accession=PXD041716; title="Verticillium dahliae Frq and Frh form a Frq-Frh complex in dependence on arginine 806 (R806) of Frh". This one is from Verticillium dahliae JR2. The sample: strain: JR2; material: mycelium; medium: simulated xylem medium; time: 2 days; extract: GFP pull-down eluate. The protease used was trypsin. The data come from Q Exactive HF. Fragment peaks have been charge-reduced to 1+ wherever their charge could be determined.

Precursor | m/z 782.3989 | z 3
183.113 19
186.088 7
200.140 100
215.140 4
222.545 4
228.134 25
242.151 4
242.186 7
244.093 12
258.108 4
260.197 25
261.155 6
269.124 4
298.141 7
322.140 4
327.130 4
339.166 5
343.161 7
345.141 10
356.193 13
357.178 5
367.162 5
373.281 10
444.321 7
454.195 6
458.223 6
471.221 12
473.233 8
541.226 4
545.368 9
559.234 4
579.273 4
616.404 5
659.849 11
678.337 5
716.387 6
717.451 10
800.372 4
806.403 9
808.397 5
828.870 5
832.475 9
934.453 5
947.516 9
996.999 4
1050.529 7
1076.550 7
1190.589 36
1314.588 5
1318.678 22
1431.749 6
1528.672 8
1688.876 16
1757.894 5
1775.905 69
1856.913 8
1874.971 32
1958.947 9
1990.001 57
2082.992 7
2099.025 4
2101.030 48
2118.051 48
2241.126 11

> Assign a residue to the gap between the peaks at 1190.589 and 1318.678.
The interval measures 128.089 and matches lysine (K), residue mass 128.095.

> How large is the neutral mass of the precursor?
The m/z less the proton mass (1.00728), all multiplied by 3, is 2344.175 Da.

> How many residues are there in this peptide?
The peptide is 22 residues long.

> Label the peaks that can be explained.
[(260.197, "y2"), (373.281, "y3"), (444.321, "y4"), (545.368, "y5"), (616.404, "y6"), (717.451, "y7"), (832.475, "y8"), (947.516, "y9"), (1076.550, "y10"), (1190.589, "y11"), (1318.678, "y12"), (659.849, "y12^2+"), (716.387, "y13^2+"), (1688.876, "y16"), (1775.905, "y17"), (1874.971, "y18"), (1990.001, "y19"), (2118.051, "y20"), (228.134, "b2"), (356.193, "b3"), (471.221, "b4"), (242.186, "y2-H2O"), (1757.894, "y17-H2O"), (2101.030, "y20-NH3"), (1050.529, "y20-H2O^2+"), (339.166, "b3-NH3"), (454.195, "b4-NH3"), (200.140, "a2"), (242.151, "LQ internal"), (244.093, "QD internal"), (258.108, "GAE internal"), (343.161, "QDV internal"), (345.141, "SGAE internal"), (357.178, "LQD internal")]

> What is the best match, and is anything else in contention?
NLQDVSGAEIKNEDDTATAILK [0.99]

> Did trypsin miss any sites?
1, namely after K11.

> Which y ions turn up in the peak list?
y2, y3, y4, y5, y6, y7, y8, y9, y10, y11, y12, y13, y16, y17, y18, y19 and y20.

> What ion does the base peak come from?
m/z 200.140: a2, the first 2 residues (NL), charge 1+, minus CO.